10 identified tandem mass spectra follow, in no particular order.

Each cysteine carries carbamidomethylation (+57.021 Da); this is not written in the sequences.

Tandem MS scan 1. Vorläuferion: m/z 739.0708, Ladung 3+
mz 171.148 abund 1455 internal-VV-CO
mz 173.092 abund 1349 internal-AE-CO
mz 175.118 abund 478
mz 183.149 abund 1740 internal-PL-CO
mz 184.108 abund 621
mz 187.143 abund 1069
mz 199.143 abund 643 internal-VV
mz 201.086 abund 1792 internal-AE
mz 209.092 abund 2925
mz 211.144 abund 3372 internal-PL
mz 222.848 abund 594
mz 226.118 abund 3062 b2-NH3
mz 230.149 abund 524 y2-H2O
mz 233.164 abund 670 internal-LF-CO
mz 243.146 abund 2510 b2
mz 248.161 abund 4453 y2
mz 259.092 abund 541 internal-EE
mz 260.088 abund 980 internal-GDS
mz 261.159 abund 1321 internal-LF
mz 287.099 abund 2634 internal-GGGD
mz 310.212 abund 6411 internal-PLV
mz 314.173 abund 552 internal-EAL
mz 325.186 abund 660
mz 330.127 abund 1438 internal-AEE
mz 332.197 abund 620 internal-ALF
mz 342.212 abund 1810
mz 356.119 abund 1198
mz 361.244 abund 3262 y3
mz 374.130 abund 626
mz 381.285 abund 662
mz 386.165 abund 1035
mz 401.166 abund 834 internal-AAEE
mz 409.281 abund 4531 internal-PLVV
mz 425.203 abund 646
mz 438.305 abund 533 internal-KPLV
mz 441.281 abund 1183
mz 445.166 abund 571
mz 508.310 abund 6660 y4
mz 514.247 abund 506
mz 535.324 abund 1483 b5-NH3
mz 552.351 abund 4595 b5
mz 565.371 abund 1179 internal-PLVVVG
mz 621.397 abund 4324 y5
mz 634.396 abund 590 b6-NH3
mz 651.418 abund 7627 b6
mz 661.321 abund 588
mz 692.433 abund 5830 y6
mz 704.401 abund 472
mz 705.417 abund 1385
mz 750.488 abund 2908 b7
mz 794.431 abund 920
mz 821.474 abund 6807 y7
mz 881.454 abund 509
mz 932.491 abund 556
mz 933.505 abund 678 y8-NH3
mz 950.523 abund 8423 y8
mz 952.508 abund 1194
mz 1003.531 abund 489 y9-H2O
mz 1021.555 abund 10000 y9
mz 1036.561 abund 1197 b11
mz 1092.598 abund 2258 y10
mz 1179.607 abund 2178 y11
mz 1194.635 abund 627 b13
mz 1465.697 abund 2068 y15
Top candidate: NKPLVVVGGGDSAAEEALFLTK
Confidence: very strong
Matched intensity: 85%
Bond coverage: 14 of 21

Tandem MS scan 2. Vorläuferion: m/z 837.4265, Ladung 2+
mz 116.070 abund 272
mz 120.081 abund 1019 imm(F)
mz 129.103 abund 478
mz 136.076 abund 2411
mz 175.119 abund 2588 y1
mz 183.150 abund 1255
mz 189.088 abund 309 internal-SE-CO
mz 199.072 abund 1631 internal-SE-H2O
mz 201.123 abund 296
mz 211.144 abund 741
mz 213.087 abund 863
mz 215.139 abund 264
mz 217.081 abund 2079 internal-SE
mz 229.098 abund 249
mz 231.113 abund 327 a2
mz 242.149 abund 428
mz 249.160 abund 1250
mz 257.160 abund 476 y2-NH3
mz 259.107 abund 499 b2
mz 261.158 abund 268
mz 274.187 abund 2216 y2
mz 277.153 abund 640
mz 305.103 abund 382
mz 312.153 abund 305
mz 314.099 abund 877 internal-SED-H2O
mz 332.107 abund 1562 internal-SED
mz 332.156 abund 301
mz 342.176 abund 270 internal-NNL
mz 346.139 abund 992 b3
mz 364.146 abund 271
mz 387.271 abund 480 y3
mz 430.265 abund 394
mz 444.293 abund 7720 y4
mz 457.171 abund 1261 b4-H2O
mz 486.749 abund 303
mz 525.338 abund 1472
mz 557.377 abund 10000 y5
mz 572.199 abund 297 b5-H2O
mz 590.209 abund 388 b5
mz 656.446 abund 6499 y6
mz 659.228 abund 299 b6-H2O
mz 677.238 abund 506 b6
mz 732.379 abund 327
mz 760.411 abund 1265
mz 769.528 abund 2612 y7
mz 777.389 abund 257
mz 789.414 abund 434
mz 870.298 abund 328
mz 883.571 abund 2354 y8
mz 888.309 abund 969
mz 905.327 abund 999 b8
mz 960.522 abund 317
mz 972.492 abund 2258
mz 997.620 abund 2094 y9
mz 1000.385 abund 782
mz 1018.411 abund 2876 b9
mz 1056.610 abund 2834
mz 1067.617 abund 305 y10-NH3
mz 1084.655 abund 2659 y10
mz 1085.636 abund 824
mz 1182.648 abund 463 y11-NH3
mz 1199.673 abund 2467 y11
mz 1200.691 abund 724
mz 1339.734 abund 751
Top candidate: (-17.03)-QFSEDSNNLVLGLVR
Confidence: very strong
Matched intensity: 70%
Bond coverage: 13 of 14

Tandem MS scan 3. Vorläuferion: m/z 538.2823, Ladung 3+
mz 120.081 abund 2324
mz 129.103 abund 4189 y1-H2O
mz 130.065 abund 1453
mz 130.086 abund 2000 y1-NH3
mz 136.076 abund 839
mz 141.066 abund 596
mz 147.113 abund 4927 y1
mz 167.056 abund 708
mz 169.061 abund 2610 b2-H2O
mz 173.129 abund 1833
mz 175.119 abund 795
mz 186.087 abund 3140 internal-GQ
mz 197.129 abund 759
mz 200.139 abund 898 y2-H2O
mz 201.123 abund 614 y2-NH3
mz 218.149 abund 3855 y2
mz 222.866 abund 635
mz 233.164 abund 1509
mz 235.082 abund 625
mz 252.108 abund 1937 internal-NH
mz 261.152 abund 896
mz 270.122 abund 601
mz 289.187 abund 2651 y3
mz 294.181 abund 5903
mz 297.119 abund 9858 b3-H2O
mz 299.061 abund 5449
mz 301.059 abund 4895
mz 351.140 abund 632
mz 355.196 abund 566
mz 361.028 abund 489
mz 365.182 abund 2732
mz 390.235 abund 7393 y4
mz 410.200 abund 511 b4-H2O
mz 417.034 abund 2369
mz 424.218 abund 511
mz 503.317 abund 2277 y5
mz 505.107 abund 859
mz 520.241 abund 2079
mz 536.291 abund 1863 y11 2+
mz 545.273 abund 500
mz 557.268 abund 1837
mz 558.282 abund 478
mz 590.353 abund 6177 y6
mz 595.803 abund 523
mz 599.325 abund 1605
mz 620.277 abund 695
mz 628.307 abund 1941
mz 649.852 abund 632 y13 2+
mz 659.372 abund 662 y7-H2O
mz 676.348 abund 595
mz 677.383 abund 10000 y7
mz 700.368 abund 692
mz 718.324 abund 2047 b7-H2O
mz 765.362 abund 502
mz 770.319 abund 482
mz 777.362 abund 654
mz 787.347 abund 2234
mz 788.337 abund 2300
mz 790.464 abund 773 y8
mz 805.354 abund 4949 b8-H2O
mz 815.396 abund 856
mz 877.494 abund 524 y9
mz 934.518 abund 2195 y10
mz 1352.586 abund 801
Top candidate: EGQLNHGSLSSITAAK
Confidence: very strong
Matched intensity: 57%
Bond coverage: 12 of 15

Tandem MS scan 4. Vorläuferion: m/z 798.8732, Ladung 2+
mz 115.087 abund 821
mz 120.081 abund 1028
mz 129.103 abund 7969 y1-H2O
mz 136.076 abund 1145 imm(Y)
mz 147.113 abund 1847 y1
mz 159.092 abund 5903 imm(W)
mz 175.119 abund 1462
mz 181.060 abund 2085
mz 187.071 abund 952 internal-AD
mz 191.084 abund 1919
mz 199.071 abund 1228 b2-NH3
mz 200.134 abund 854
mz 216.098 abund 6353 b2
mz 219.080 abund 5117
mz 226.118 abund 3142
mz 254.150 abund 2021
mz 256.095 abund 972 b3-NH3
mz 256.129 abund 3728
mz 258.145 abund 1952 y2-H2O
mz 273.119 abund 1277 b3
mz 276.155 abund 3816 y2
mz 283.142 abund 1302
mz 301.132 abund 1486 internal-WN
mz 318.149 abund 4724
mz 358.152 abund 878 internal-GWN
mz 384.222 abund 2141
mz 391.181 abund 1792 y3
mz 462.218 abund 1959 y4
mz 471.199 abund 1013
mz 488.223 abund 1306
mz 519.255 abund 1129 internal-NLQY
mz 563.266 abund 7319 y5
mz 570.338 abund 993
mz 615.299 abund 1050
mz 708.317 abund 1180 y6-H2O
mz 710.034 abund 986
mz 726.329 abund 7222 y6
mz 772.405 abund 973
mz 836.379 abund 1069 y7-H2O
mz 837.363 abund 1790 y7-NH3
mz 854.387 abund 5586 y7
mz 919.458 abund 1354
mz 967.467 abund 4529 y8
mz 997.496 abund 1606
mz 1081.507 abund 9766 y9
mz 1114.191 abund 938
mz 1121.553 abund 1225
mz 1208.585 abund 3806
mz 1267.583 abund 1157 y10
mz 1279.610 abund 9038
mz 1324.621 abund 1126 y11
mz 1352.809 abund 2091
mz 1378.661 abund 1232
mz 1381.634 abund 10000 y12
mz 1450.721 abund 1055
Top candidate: SQGGWNLQYTADEK
Confidence: strong
Matched intensity: 61%
Bond coverage: 12 of 13

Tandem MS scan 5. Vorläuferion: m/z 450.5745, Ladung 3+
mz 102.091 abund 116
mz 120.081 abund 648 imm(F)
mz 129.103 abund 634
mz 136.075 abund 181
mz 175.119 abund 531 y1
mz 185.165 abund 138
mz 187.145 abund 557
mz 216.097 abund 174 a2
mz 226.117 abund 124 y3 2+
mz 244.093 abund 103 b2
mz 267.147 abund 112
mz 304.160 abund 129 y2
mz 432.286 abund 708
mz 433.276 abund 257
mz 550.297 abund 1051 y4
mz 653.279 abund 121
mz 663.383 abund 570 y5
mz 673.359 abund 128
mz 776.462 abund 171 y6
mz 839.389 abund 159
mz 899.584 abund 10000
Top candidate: NESDKIIVFER
Confidence: very strong
Matched intensity: 21%
Bond coverage: 7 of 10

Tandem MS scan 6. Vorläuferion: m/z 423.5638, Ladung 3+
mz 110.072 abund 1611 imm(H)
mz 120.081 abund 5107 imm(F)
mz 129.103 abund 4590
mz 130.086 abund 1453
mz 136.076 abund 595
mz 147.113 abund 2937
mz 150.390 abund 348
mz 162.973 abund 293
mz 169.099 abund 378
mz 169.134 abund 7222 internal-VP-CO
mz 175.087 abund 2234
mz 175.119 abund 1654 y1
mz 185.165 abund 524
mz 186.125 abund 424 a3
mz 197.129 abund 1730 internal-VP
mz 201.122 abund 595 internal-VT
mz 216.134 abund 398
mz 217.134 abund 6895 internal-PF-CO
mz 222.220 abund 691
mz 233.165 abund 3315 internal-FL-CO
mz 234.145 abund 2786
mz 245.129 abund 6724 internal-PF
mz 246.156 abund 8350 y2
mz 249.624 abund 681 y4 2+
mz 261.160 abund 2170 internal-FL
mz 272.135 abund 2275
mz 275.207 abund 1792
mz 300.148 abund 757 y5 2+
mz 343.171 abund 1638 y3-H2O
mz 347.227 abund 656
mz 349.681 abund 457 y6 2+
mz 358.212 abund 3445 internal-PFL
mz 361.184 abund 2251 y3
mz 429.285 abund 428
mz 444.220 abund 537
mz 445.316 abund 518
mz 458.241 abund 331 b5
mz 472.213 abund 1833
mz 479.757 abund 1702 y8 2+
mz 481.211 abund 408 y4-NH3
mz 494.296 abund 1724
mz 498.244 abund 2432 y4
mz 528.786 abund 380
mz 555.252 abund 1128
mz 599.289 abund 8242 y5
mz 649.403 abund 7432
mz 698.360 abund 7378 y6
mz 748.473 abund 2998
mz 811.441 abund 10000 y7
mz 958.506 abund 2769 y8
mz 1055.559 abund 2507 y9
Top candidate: GGVPFLVTHDAR
Confidence: very strong
Matched intensity: 70%
Bond coverage: 9 of 11

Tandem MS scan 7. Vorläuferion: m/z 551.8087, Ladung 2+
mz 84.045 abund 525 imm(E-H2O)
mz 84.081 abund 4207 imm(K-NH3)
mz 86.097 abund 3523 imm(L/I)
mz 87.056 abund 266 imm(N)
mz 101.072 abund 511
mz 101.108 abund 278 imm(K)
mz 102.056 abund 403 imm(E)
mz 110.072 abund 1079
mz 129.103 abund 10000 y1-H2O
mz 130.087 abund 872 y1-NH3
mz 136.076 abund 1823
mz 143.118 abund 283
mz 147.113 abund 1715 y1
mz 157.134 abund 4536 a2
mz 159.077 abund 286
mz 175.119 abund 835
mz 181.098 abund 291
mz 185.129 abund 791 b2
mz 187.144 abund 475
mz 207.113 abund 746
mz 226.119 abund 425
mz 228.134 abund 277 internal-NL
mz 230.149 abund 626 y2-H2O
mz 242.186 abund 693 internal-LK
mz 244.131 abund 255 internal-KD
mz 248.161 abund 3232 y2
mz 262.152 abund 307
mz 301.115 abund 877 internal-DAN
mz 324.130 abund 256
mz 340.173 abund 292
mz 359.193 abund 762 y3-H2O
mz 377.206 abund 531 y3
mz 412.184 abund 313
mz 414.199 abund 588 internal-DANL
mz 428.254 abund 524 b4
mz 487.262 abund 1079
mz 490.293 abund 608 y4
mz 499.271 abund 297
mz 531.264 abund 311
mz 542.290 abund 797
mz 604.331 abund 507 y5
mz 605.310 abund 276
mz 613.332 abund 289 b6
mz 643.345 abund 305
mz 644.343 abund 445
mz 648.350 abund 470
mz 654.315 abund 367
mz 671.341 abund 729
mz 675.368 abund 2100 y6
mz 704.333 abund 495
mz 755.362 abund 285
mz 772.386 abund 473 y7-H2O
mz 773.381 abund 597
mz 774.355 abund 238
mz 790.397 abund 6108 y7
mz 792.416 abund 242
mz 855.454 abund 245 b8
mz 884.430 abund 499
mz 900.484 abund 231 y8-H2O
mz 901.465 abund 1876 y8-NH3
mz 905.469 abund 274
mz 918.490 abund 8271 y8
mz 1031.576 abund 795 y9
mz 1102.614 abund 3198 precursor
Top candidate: ALKDANLETK
Confidence: very strong
Matched intensity: 79%
Bond coverage: 9 of 9

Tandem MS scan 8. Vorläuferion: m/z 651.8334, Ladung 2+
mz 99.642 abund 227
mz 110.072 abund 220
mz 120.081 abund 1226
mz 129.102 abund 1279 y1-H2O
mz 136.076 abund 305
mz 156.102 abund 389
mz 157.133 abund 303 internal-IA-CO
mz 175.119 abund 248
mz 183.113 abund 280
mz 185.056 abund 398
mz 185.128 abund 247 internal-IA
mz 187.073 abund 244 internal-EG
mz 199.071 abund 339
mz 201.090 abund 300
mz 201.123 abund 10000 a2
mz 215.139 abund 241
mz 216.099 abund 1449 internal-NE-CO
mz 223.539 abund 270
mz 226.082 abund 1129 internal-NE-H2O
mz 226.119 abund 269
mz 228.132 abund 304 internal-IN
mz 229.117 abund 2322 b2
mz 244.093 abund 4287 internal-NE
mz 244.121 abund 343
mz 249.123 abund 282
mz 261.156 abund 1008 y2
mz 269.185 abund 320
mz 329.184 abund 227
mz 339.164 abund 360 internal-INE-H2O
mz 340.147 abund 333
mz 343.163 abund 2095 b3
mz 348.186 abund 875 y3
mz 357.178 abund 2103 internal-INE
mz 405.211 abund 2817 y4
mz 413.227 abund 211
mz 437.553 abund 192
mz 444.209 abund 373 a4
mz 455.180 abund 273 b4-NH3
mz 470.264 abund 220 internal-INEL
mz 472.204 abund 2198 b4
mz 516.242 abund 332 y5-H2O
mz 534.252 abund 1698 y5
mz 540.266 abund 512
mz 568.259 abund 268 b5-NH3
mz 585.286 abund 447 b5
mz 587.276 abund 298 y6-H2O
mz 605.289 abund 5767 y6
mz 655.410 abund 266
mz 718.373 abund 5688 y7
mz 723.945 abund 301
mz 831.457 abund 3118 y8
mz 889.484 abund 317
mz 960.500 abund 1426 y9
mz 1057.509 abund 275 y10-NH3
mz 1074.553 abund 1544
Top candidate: DINELIAEGSNK
Confidence: very strong
Matched intensity: 85%
Bond coverage: 9 of 11

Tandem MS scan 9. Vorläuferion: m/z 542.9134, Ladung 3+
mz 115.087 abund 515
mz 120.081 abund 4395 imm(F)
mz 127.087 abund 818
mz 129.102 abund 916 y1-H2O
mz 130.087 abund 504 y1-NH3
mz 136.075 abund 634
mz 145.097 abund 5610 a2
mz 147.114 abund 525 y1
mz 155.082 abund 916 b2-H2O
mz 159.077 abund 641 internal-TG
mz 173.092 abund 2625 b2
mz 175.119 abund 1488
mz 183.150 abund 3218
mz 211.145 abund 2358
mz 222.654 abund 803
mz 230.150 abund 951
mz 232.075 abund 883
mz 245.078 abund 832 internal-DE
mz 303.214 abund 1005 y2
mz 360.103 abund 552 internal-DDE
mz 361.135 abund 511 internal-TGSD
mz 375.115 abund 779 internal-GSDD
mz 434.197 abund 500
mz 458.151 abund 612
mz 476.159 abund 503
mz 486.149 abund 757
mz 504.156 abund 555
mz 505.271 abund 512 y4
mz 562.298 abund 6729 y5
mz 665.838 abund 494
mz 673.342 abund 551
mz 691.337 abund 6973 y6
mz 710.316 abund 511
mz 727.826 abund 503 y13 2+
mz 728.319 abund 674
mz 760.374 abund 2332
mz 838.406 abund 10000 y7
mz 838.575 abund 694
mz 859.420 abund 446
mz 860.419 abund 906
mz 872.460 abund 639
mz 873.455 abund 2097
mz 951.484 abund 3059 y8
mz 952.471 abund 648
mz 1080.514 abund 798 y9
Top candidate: ATGSDDELFEGSDRK
Confidence: very strong
Matched intensity: 66%
Bond coverage: 9 of 14

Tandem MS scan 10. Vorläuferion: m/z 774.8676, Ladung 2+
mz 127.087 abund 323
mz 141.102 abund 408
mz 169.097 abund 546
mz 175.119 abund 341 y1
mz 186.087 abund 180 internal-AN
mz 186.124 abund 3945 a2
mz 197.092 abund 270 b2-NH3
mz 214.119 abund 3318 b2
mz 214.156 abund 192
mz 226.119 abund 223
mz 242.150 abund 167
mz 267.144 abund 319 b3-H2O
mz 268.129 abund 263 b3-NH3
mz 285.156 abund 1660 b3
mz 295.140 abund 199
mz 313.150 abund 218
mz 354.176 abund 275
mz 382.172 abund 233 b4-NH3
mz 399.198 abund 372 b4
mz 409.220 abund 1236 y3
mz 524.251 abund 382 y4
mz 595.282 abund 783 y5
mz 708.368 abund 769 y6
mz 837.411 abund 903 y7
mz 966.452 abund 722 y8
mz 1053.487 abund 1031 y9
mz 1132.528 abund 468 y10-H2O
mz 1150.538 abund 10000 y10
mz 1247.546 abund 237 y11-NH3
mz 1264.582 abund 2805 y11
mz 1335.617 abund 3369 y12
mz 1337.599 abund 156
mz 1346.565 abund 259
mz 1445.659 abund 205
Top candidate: NVANPSEELADSFR
Confidence: very strong
Matched intensity: 91%
Bond coverage: 11 of 13

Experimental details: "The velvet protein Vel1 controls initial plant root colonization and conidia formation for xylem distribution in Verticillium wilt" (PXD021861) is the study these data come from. organism=Verticillium dahliae JR2. Mycelium grown 72 h in potato dextrose medium; lysate GFP-Trap pull-down, glycine elution, chloroform-methanol precipitation, RapiGest, trypsin digestion, StageTip cleanup; nanoLC on PepMap C18 50 cm column, Q Exactive HF, HCD, label-free quantification. Digestion: trypsin. MS/MS acquired on Q Exactive HF. Multiply charged fragments may be listed at their singly charged m/z, since the data were charge-deconvoluted.